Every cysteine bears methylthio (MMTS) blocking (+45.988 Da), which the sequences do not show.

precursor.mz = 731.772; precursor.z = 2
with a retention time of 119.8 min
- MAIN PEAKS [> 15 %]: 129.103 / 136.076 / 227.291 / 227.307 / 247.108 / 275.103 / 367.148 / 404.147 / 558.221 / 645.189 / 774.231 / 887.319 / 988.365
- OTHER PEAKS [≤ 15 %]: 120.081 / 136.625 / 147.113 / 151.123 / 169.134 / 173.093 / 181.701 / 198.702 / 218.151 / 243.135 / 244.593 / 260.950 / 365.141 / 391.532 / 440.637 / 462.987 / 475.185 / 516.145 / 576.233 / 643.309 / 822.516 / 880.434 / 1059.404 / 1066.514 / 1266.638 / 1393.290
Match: (pyro)-EYEATLEECCAK
Match confidence: leaning, 75%
Lower-ranked matches: none of these - doubtful, 25%
Measured neutral mass: 1461.529 Da
Interpreted peaks: a2 at 247.108, b3 at 404.147, y6 at 774.231, b2 at 275.103, y7 at 887.319, y8 at 988.365, imm(Y) at 136.076, y5 at 645.189, b5-H2O at 558.221, y3 at 367.148, y1-H2O at 129.103, b5 at 576.233, y4 at 516.145, int(AT) at 173.093, y2 at 218.151, int(LE) at 243.135, b4 at 475.185, y9 at 1059.404, y1 at 147.113

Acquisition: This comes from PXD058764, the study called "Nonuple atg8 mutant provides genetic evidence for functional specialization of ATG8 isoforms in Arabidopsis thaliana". Origin (species): Arabidopsis thaliana. Experimental condition: strain: Col-0; material: seedlings, 7-day-old; extract: streptavidin pull-down of biotinylated proteins, on-bead trypsin digest. Proteolytic enzyme: trypsin. Recorded with HCD fragmentation (instrument: Orbitrap Exploris 480).